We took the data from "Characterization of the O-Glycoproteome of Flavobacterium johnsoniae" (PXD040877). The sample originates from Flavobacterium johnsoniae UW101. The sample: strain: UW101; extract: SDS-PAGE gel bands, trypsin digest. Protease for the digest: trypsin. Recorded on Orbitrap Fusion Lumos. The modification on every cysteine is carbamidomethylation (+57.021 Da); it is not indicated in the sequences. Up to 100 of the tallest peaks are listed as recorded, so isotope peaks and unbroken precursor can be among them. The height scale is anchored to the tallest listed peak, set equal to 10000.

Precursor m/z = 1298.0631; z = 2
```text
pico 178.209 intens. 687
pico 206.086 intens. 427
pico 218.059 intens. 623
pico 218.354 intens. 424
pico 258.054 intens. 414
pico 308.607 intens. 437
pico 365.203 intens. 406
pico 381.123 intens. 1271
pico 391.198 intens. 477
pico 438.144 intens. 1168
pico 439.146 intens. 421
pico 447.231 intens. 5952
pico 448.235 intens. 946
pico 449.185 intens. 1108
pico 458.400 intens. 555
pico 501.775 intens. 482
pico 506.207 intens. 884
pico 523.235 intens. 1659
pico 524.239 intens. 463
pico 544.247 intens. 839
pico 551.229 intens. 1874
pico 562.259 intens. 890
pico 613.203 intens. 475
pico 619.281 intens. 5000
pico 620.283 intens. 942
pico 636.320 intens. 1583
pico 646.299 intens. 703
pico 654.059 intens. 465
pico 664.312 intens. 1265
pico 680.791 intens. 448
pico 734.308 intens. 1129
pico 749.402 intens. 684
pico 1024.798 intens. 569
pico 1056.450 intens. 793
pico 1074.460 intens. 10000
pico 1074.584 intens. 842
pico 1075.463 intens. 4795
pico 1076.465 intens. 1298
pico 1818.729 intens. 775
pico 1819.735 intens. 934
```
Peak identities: 218.059 -> b2, 381.123 -> b3, 391.198 -> internal GYGI, 438.144 -> b4, 439.146 -> b4 iso1, 447.231 -> y5, 448.235 -> y5 iso1, 523.235 -> a5, 524.239 -> a5 iso1, 544.247 -> y6-18, 551.229 -> b5, 562.259 -> y6, 619.281 -> y7, 620.283 -> y7 iso1, 636.320 -> a6, 646.299 -> b6-18, 664.312 -> b6, 734.308 -> y8, 1056.450 -> y11-18, 1074.460 -> y11, 1075.463 -> y11 iso1, 1076.465 -> y11 iso2, 1818.729 -> y19, 1819.735 -> y19 iso1
Call: CGYGILIGDQNTGGDPGWDGN[Deamidated]GGSAR
How sure: 0.90
PTMs: deamidation on N21
Elemental formula: C107H159N33O41S
Precursor mass error: +0.9 ppm
Explained intensity: 83%
Bonds covered: 11 of 25
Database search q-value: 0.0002
Species: Flavobacterium johnsoniae
Neutral mass: 2594.112 Da
Stretches of unproven order: C1-G2, G8-D15, P16-W18, G22-R26